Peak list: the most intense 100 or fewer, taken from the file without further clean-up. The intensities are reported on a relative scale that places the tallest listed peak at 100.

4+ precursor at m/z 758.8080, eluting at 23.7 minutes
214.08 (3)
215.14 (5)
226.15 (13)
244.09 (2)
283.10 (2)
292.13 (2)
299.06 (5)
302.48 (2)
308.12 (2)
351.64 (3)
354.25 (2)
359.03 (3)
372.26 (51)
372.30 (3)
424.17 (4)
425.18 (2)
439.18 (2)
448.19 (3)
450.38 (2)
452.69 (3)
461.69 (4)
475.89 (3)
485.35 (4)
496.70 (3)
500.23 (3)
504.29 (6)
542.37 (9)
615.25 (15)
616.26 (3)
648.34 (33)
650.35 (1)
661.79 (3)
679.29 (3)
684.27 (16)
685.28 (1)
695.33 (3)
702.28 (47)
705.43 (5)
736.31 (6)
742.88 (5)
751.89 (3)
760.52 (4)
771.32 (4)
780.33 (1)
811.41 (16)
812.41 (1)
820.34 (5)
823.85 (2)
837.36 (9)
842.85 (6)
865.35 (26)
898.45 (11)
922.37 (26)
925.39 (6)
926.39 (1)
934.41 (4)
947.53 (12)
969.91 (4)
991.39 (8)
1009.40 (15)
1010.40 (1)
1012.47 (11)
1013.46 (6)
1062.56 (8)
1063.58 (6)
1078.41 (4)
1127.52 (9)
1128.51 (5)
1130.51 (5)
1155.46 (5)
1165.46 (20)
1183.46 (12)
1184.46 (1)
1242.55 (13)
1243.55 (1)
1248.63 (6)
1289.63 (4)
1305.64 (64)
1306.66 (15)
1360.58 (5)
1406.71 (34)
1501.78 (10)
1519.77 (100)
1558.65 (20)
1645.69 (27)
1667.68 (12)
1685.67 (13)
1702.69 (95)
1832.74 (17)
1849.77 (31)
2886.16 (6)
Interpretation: RNNDDSYGSSSFGSSNDDDNSYGSSNKR
Estimated confidence: secure, 99%
PTMs: none | Calculated monoisotopic mass: 3031.2048 Da | Bonds covered: 19 of 27 | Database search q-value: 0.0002 | Protein: Stress protein DDR48 (DDR48, Q59X49) | Protein positions: 28-55 | Organism: Candida albicans | Neutral mass: 3031.203 Da | Residues the ladder does not order: R1-D4, G23-S24, S25-R28
Fragment ions:
ion	m/z
y4	504.29
y6 +GS	648.34
y7 +Y	811.41
y8 +S	898.45
y9 +N	1012.47
y10 +D	1127.52
y11 +D	1242.55
y12 2+ +D	679.29
y13 2+ +N	736.31
y14 +S	1558.65
y15 +S	1645.69
y16 +G	1702.69
y17 +F	1849.77
y17 2+	925.39
b4	500.23
b5 +D	615.25
b5 2+	308.12
b6 +S	702.28
b6 2+	351.64
b7 +Y	865.35
b8 +G	922.37
b8 2+	461.69
b9 +S	1009.40
b11 +SS	1183.46
y14-NH3 2+	771.32
y16-NH3	1685.67
y16-H2O 2+	842.85
y17-NH3	1832.74
b6-H2O	684.27
b7-H2O 2+	424.17
b8-H2O 2+	452.69
b9-H2O	991.39
b9-NH3 2+	496.70
b10-H2O	1078.41
b11-H2O	1165.46
a7	837.36
internal SFG	292.13
b5 M+1	616.26
b6-H2O M+1	685.28
y7 M+1	812.41
b9 M+1	1010.40
y10 M+1	1128.51
b11 M+1	1184.46
y11 M+1	1243.55

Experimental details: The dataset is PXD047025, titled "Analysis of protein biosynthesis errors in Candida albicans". Source organism: Candida albicans. The study develops mass spectrometry and bioinformatics pipelines to detect low-level amino acid misincorporation across the Candida albicans proteome. It compares a wild-type strain with an engineered strain that misincorporates leucine at high levels at CUG codons. Each lysate was split into 8 gel fractions, and the fractions were reinjected using exclusion lists. Sample conditions: strain: T0; genotype: wild type; material: cells; medium: YPD; time: exponential phase (OD 1.0-1.5). Protein digestion was performed with trypsin. The instrument was Q Exactive.